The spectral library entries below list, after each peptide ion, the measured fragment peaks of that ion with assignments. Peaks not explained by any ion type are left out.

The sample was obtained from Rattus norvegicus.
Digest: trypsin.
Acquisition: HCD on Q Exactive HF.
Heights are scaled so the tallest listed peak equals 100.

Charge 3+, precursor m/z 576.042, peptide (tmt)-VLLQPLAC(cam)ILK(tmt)
101.072: 13% = imm. Q
133.043: 11% = imm. C(cam)
230.171: 20% = cleaved tag
282.182: 9% = int. PLA
376.276: 100% = y(1)
442.325: 20% = b(2)
489.361: 88% = y(2)
555.404: 24% = b(3)
602.442: 31% = y(3)
683.466: 81% = b(4)
762.474: 19% = y(4)
833.516: 25% = y(5)
964.635: 10% = b(7)
Est. probability: 0.98

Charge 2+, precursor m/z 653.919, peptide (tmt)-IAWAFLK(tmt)
120.081: 29% = imm. F
230.171: 100% = cleaved tag
315.260: 31% = a(1)
343.255: 53% = b(1)
376.276: 75% = y(1)
386.300: 4% = a(2)
414.292: 42% = b(2)
489.362: 28% = y(2)
572.382: 8% = a(3)
600.372: 21% = b(3)
636.433: 21% = y(3)
671.410: 22% = b(4)
707.468: 30% = y(4)
818.484: 16% = b(5)
893.545: 28% = y(5)
931.564: 12% = b(6)
964.585: 42% = y(6)
Est. probability: 0.99